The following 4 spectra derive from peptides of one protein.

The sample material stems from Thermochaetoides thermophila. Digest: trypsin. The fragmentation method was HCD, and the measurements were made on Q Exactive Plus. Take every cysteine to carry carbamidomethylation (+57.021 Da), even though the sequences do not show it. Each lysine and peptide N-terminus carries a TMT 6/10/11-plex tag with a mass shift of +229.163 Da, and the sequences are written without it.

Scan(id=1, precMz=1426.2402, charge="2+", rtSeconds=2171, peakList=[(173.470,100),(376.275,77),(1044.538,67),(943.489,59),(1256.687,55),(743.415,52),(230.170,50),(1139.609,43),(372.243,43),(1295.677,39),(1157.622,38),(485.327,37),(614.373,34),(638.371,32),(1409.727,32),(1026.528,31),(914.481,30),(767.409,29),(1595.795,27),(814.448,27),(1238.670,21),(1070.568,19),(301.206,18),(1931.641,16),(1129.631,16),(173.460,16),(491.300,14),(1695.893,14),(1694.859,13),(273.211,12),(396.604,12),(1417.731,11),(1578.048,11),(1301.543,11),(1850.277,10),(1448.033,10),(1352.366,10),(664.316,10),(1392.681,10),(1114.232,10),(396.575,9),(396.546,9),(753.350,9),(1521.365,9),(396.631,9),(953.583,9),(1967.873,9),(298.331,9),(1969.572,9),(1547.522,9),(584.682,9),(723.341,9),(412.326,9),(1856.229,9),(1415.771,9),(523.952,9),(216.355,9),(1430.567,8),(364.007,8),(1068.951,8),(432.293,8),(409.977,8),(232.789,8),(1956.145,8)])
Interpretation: AAIEEAETIVWNGPAGVFEFDK (confidence 0.90)
Peak assignments: 376.275 (y1) | 491.300 (y2) | 638.371 (y3) | 767.409 (y4) | 914.481 (y5) | 1070.568 (y7) | 1238.670 (y9) | 1295.677 (y10) | 1409.727 (y11) | 1595.795 (y12) | 1694.859 (y13) | 301.206 (b1) | 372.243 (b2) | 485.327 (b3) | 614.373 (b4) | 743.415 (b5) | 814.448 (b6) | 943.489 (b7) | 1044.538 (b8) | 1157.622 (b9) | 1256.687 (b10) | 1392.681 (y11-NH3) | 1026.528 (b8-H2O) | 1139.609 (b9-H2O) | 273.211 (a1) | 1129.631 (a9) | 1417.731 (precursor-NH3++) | 230.170 (tag ion)

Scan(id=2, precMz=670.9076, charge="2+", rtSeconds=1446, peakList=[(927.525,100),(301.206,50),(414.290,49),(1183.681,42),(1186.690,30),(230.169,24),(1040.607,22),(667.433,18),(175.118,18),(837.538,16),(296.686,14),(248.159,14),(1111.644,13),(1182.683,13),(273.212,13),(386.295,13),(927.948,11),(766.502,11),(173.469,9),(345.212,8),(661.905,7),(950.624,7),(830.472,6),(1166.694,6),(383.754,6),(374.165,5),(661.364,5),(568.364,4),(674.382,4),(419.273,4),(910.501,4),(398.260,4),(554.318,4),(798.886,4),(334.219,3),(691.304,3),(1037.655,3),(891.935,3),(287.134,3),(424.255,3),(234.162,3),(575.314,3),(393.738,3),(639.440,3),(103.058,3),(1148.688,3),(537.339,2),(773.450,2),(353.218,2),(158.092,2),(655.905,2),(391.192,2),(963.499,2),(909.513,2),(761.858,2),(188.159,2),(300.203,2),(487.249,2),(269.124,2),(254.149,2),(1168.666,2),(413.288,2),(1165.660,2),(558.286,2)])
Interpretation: ALPGVVALSER (confidence 0.99)
Peak assignments: 175.118 (y1) | 391.192 (y3) | 575.314 (y5) | 674.382 (y6) | 773.450 (y7) | 830.472 (y8) | 927.525 (y9) | 1040.607 (y10) | 301.206 (b1) | 414.290 (b2) | 568.364 (b4) | 667.433 (b5) | 766.502 (b6) | 837.538 (b7) | 950.624 (b8) | 1037.655 (b9) | 1166.694 (b10) | 158.092 (y1-NH3) | 287.134 (y2-NH3) | 374.165 (y3-NH3) | 487.249 (y4-NH3) | 558.286 (y5-NH3) | 909.513 (y9-H2O) | 910.501 (y9-NH3) | 1148.688 (b10-H2O) | 273.212 (a1) | 386.295 (a2) | 639.440 (a5) | 661.905 (precursor-H2O++) | 254.149 (internal-PGV) | 353.218 (internal-PGVV) | 424.255 (internal-PGVVA) | 537.339 (internal-PGVVAL) | 230.169 (tag ion)

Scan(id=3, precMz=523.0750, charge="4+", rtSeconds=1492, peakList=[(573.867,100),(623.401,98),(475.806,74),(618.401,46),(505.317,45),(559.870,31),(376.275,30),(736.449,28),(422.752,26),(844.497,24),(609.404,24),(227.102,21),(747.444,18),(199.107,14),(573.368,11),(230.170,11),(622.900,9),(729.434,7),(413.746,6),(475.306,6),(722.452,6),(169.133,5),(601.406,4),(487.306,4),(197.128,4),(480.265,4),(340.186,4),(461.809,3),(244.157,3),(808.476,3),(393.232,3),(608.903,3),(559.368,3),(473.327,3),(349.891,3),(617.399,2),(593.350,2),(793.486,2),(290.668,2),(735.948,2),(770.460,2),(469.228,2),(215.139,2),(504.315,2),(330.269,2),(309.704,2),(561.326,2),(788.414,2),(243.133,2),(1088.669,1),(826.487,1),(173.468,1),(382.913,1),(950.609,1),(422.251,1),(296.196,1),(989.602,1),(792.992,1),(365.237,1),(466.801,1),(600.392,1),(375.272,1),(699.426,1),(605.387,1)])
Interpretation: YSLKPVVPELEK (confidence 0.99)
Peak assignments: 376.275 (y1) | 505.317 (y2) | 618.401 (y3) | 309.704 (y3++) | 747.444 (y4) | 844.497 (y5) | 422.752 (y5++) | 393.232 (b1) | 480.265 (b2) | 593.350 (b3) | 950.609 (b4) | 475.806 (b4++) | 573.867 (b6++) | 623.401 (b7++) | 736.449 (b9++) | 792.992 (b10++) | 487.306 (y2-H2O) | 244.157 (y2-H2O++) | 600.392 (y3-H2O) | 729.434 (y4-H2O) | 826.487 (y5-H2O) | 413.746 (y5-H2O++) | 466.801 (b4-H2O++) | 365.237 (a1) | 169.133 (internal-PV-CO) | 197.128 (internal-PV) | 199.107 (internal-PE-CO) | 215.139 (internal-EL-CO) | 227.102 (internal-PE) | 243.133 (internal-EL) | 296.196 (internal-PVV) | 340.186 (internal-PEL) | 469.228 (internal-PELE) | 230.170 (tag ion)

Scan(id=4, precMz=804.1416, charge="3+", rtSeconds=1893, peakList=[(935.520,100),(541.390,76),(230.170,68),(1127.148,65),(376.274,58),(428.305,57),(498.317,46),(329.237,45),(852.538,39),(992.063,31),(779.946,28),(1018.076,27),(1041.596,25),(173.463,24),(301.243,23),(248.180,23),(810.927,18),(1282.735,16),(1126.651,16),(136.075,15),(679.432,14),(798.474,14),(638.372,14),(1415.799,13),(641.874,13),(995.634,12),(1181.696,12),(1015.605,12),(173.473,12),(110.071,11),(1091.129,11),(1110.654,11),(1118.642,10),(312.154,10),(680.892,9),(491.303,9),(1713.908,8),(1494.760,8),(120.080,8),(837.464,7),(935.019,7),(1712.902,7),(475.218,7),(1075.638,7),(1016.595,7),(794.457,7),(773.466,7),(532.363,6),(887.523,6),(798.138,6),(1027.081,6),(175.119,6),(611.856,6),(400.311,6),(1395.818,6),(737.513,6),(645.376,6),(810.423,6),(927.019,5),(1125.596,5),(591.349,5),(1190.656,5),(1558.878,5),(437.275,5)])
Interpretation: VVLPVDYITADKFDK (confidence 0.99)
Peak assignments: 376.274 (y1) | 491.303 (y2) | 638.372 (y3) | 995.634 (y4) | 498.317 (y4++) | 1110.654 (y5) | 1181.696 (y6) | 591.349 (y6++) | 1282.735 (y7) | 641.874 (y7++) | 1395.818 (y8) | 1558.878 (y9) | 779.946 (y9++) | 837.464 (y10++) | 935.520 (y12++) | 992.063 (y13++) | 1041.596 (y14++) | 329.237 (b1) | 428.305 (b2) | 541.390 (b3) | 737.513 (b5) | 852.538 (b6) | 1015.605 (b7) | 1415.799 (b11) | 1018.076 (b14++) | 301.243 (a1) | 400.311 (a2) | 798.138 (precursor-H2O+++) | 798.474 (precursor-NH3+++) | 312.154 (internal-PVD) | 475.218 (internal-PVDY) | 645.376 (internal-TADK) | 120.080 (immonium F) | 136.075 (immonium Y) | 230.170 (tag ion)

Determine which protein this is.
Phosphoglycerate kinase (CTHT_0037370, G0S7X8, Chaetomium thermophilum).

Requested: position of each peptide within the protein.
YSLKPVVPELEK (76-87), VVLPVDYITADKFDK (280-294), AAIEEAETIVWNGPAGVFEFDK (326-347), ALPGVVALSER (407-417).

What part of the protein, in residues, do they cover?
14% coverage, from 60 of 418 residues.